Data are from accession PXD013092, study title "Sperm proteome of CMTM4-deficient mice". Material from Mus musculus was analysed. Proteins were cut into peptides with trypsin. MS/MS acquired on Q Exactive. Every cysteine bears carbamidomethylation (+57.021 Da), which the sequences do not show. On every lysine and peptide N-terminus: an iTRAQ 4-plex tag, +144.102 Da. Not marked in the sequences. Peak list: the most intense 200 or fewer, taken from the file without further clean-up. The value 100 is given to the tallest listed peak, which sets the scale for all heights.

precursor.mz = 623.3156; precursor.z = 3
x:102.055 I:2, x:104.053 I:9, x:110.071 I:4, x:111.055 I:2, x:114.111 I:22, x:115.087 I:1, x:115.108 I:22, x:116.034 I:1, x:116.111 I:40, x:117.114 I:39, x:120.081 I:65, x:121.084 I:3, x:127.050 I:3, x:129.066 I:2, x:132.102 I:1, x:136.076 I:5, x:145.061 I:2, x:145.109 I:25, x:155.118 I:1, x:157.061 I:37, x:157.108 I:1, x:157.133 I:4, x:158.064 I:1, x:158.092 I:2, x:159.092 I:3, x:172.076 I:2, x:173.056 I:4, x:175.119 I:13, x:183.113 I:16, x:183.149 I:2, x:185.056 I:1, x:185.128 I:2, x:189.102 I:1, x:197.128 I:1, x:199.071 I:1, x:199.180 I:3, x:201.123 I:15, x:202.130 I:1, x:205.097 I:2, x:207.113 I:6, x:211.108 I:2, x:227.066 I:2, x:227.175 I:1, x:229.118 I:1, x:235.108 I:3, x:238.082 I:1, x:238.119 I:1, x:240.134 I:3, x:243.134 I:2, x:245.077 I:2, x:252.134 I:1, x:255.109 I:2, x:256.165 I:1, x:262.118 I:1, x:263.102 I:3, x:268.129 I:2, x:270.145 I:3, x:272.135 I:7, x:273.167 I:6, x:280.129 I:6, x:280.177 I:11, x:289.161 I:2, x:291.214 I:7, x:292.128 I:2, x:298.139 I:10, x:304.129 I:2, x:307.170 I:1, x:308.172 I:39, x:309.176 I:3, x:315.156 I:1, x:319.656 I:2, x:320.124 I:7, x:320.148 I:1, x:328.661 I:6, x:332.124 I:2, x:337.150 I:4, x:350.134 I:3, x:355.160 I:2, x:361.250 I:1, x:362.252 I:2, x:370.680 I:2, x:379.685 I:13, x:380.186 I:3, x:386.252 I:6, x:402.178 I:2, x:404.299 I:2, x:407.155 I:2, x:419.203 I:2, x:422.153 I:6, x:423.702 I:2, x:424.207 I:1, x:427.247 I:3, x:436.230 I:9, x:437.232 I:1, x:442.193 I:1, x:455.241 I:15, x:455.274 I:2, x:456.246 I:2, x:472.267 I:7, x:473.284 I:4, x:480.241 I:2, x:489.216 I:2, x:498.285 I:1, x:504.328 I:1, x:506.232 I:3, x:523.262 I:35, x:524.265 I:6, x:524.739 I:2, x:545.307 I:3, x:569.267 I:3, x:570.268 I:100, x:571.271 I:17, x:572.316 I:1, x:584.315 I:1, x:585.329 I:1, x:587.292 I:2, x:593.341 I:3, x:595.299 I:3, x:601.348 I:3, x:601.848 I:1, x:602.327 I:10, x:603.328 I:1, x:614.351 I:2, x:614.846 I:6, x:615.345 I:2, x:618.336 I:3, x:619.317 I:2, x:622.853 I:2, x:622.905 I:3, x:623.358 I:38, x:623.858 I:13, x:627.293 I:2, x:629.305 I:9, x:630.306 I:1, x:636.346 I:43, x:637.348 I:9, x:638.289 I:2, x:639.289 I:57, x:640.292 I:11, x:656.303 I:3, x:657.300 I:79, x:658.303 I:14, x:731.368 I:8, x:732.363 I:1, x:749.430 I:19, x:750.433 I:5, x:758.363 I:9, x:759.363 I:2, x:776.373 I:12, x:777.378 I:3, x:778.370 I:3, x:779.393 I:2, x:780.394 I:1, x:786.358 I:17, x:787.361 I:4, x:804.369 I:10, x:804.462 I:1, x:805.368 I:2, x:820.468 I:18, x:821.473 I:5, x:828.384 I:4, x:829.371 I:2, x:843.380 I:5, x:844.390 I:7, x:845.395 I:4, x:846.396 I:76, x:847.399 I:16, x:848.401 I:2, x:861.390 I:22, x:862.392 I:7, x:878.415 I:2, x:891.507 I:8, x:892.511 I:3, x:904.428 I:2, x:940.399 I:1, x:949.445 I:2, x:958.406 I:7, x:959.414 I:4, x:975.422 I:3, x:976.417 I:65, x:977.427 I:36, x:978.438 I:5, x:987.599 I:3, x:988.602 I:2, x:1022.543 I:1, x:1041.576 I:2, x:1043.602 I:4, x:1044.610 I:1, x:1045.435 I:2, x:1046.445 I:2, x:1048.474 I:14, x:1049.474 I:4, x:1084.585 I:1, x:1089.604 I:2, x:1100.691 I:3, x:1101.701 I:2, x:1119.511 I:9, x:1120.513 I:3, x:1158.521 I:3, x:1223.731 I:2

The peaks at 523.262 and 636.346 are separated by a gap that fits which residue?
For a gap of 113.084, the match is leucine or isoleucine (L/I), with residue mass 113.084.

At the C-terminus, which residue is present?
Arginine, i.e. R.

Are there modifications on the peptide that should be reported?
No, nothing to report.

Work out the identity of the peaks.
175.119 = y1 +R | 289.161 = y2 +N | 436.230 = y3 +F | 523.262 = y4 +S | 636.346 = y5 +L | 749.430 = y6 +I | 820.468 = y7 +A | 891.507 = y8 +A | 1022.543 = y9 +M | 273.167 = b1 +Q | 386.252 = b2 +L | 473.284 = b3 +S | 602.327 = b4 +E | 731.368 = b5 +E | 846.396 = b6 +D | 1048.474 = b8 +MA | 1119.511 = b9 +A | 157.108 = y1-H2O | 158.092 = y1-NH3 | 272.135 = y2-NH3 | 419.203 = y3-NH3 | 506.232 = y4-NH3 | 618.336 = y5-H2O | 619.317 = y5-NH3 | 455.274 = b3-H2O | 584.315 = b4-H2O | 828.384 = b6-H2O | 829.371 = b6-NH3 | 256.165 = internal-AAI | 102.055 = imm. E | 104.053 = imm. M | 120.081 = imm. F | 145.109 = cleaved tag | 114.111 = reporter | 115.108 = reporter | 116.111 = reporter | 117.114 = reporter | 121.084 = imm. F iso1 | 437.232 = y3 iso1 | 524.265 = y4 iso1 | 603.328 = b4 iso1 | 637.348 = y5 iso1 | 750.433 = y6 iso1 | 821.473 = y7 iso1 | 847.399 = b6 iso1 | 848.401 = b6 iso2 | 892.511 = y8 iso1 | 1049.474 = b8 iso1 | 1120.513 = b9 iso1

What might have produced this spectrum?
  QLSEEDMAAILSFNR - 99%

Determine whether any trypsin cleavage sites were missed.
There are none.

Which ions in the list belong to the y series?
y1, y2, y3, y4, y5, y6, y7, y8 and y9.

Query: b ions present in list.
b1, b2, b3, b4, b5, b6, b8 and b9.